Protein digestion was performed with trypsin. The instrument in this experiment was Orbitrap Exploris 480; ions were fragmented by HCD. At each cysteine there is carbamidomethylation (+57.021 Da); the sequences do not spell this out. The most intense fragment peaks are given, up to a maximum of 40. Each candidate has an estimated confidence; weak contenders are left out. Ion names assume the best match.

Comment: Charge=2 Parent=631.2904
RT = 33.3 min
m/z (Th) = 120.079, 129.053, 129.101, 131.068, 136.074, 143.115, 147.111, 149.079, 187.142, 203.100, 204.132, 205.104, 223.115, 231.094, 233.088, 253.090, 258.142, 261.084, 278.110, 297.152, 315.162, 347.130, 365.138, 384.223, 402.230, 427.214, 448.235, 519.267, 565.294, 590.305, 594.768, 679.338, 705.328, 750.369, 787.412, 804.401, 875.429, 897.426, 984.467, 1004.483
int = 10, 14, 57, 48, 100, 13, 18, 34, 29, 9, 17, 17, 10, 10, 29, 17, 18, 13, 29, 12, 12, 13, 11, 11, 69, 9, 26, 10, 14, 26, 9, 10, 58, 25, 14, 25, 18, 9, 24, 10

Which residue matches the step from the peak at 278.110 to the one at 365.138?
Subtraction gives 87.028, which matches the residue mass of serine (S) (87.032).

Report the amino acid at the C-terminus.
Lysine, symbol K.

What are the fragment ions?
imm(F) = 120.079, y1-H2O = 129.101, imm(Y) = 136.074, y1 = 147.111, y2 = 204.132, b2-NH3 = 261.084, b2 = 278.110, b3-H2O = 347.130, b3 = 365.138, y4-H2O = 384.223, y4 = 402.230, y5 = 565.294, y6 = 679.338, y7 = 750.369, y9 = 984.467

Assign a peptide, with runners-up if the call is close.
#1 YNSFANYPTGK - fairly high

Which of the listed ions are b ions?
b2 and b3.

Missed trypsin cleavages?
There are none.